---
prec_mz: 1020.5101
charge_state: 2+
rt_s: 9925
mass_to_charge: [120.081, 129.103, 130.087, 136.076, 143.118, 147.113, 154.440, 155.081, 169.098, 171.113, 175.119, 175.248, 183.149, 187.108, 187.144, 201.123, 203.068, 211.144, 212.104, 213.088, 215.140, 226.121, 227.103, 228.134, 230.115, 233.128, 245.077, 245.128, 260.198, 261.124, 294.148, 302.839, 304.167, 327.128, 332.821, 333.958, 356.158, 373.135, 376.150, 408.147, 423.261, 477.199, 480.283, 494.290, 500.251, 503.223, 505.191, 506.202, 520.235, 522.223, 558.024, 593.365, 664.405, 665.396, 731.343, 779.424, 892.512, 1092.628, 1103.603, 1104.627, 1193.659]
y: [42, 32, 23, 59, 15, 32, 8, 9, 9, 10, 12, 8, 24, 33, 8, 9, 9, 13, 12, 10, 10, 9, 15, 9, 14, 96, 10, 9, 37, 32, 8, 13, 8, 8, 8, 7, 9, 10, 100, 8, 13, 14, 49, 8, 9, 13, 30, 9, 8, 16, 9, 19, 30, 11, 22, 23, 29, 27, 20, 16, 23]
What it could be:
* DVPYDEQTSLLDALGYIK: 99%
Elemental formula: C92H142N20O32
Calculated monoisotopic mass: 2039.0099 Da
Precursor mass error: -2.1 ppm
Share of listed intensity explained: 47%
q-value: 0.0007
Protein match: Succinate dehydrogenase iron-sulfur subunit (frdB, B4EWY6)
Protein positions: 25-42
Organism: Proteus mirabilis
Order taken from the database: D1-T8, S9-L10
What each peak is:
y1-H2O 129.103
y1-NH3 130.087
immonium Y 136.076
y1 147.113
a2 187.108
y2 260.198
b3-H2O 294.148
DEQ internal 373.135
PYD internal 376.150
y3 423.261
y4 480.283
y9-H2O²⁺ 494.290
PYDE internal 505.191
y5 593.365
y6 664.405
y7 779.424
y8 892.512
y10 1092.628

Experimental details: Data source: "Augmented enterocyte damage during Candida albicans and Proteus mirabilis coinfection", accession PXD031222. The study covers Candida albicans and Proteus mirabilis HI4320. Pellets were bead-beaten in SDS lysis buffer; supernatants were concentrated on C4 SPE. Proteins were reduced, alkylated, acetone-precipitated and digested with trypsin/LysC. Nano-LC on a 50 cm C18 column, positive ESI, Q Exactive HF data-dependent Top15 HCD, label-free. Digestion protease: trypsin. Instrument | Q Exactive HF.